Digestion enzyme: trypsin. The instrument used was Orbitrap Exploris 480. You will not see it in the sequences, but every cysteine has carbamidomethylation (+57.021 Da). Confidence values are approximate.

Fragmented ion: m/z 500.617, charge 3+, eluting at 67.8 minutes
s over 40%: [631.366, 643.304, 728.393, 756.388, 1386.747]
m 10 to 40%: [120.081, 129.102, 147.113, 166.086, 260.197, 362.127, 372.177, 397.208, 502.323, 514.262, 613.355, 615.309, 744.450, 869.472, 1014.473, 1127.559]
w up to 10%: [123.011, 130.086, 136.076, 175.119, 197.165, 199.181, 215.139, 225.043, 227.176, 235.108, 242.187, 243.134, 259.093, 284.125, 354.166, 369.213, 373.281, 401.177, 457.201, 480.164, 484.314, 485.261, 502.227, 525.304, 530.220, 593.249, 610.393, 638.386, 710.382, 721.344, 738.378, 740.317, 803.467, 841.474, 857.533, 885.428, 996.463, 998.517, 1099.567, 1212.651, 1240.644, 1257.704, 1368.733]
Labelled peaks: y1 = 147.113, y2 = 260.197, y3 = 373.281, y4 = 502.323, y5 = 631.366, y6 = 744.450, y7 = 857.533, y10 = 1257.704, y11 = 1386.747, b2 = 243.134, b4 = 514.262, b5 = 643.304, b6 = 756.388, b7 = 869.472, b8 = 998.517, b9 = 1127.559, b10 = 1240.644, y1-H2O = 129.102, y1-NH3 = 130.086, y2-H2O = 242.187, y4-H2O = 484.314, y5-H2O = 613.355, y11-H2O = 1368.733, b6-H2O = 738.378, a2 = 215.139, a5 = 615.309, a6 = 728.393, a7 = 841.474, a9 = 1099.567, a10 = 1212.651, int LL-CO = 199.181, int LL = 227.176, int EE = 259.093, int LEE-H2O = 354.166, int LEE = 372.177, int ERD = 401.177, int ELLE = 485.261, int ERDE = 530.220
Putative peptide: IERDELLEELLK - almost certain, 99%
Mods: none
Molecular formula: C66H114N16O23
Calculated monoisotopic mass: 1498.8243 Da
Intensity explained: 78%
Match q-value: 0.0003
Observed mass: 1498.829 Da
Order taken from the database: R3-D4